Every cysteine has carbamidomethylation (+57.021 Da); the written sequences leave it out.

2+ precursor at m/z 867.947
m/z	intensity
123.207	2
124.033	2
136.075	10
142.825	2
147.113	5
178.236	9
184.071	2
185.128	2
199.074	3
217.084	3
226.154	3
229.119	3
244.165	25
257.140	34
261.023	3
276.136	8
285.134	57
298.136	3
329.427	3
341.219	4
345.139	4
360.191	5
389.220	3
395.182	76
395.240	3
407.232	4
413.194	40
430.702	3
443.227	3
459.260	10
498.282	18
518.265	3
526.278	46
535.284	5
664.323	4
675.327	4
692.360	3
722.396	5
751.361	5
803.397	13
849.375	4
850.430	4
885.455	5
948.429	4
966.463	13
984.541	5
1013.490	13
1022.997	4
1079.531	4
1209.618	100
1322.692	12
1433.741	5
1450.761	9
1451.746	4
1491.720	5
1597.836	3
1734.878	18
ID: HFQIPVYVSEQYPK
Confidence: 99%
PTMs: none | Monoisotopic mass: 1733.8777 Da | Matched intensity: 86% | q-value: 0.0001 | Protein match: Isochorismatase domain-containing protein 1-like isoform X1 (LOC113504084, A0A7E5WNS2) | Location: 51-64 | Residues whose order the peaks leave open: P5-V6
Labelled peaks: immonium Y (136.08), y1 (147.11), internal-SE (217.08), y2-H2O (226.15), y2 (244.17), a2 (257.14), internal-FQ (276.14), b2 (285.13), internal-SEQ (345.14), internal-PVY (360.19), y3-H2O (389.22), b3-H2O (395.18), y3 (407.23), b3 (413.19), b7++ (443.23), internal-PVYV (459.26), a4 (498.28), y4-NH3 (518.27), b4 (526.28), y4 (535.28), y5 (664.32), b6 (722.40), y6 (751.36), y7 (850.43), b7 (885.46), b8 (984.54), y8 (1013.49), y10 (1209.62), y11 (1322.69), y12-NH3 (1433.74), y12 (1450.76), b12 (1491.72), y13 (1597.84), precursor (1734.88)

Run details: Species in the dataset: Spodoptera frugiperda and Trichoplusia ni. Conditions of this sample: strain: High Five; material: cells; extract: tryptic peptides, high pH reversed-phase prefractionated; method: MaxQuant Andromeda peak list, HCD FTMS. The digest was prepared with trypsin. Where isotope peaks gave a fragment's charge, it was converted to its singly charged m/z.